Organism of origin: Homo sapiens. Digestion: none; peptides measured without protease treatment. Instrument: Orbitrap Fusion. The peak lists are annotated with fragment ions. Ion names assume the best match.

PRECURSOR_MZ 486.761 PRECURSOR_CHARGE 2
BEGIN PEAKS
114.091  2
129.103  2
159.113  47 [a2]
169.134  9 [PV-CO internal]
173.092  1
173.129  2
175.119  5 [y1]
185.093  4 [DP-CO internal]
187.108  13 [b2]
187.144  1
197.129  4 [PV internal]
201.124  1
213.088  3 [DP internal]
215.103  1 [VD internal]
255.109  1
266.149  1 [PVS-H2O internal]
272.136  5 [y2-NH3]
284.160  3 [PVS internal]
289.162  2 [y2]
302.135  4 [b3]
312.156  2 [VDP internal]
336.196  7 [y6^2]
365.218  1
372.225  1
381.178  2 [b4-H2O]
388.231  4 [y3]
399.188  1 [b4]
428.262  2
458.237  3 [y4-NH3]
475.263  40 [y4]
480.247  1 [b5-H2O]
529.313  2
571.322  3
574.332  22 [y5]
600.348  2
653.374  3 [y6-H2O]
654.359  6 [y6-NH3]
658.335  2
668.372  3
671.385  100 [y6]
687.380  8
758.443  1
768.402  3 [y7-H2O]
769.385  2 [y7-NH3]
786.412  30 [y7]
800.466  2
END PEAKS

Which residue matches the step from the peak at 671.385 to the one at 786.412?
The peaks are 115.027 apart, matching aspartate (D) with residue mass 115.027.

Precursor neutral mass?
Take the m/z, subtract 1.00728, multiply what remains by 2, and you get 971.507 Da.

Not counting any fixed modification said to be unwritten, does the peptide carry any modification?
None.

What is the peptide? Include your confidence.
* SVDPVSVNR, probability 0.99